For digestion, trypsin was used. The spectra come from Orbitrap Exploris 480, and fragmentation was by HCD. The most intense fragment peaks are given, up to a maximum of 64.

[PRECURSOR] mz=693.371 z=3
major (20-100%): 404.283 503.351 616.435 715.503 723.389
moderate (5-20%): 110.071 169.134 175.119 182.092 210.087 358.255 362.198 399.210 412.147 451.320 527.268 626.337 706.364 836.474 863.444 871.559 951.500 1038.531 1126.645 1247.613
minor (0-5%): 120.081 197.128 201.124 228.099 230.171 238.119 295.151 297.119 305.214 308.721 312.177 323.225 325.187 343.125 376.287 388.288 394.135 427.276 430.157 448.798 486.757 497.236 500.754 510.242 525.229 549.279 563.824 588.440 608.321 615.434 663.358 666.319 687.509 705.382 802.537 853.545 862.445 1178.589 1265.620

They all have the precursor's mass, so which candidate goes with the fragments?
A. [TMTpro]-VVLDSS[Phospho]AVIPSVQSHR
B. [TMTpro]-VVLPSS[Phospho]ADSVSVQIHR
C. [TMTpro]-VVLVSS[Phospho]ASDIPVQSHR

[TMTpro]-VVLVSS[Phospho]ASDIPVQSHR, labeled C.

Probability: 0.95
Annotation:
110.071 immonium H
169.134 PV-CO internal
175.119 y1+
197.128 PV internal
295.151 y2-NH3+
305.214 intact tag
312.177 y2+
325.187 PVQ internal
362.198 y6++
376.287 a1+
399.210 y3+
404.283 b1+
503.351 b2+
510.242 y4-NH3+
527.268 y4+
549.279 PVQSH internal
588.440 a3+
608.321 y5-H2O+
616.435 b3+
626.337 y5+
687.509 a4+
705.382 y6-H2O+
706.364 y6-NH3+
715.503 b4+
723.389 y6+
802.537 b5+
836.474 y7+
871.559 b6-H3PO4+
951.500 y8+
1038.531 y9+
1178.589 y11-H3PO4+
1265.620 y12-H3PO4+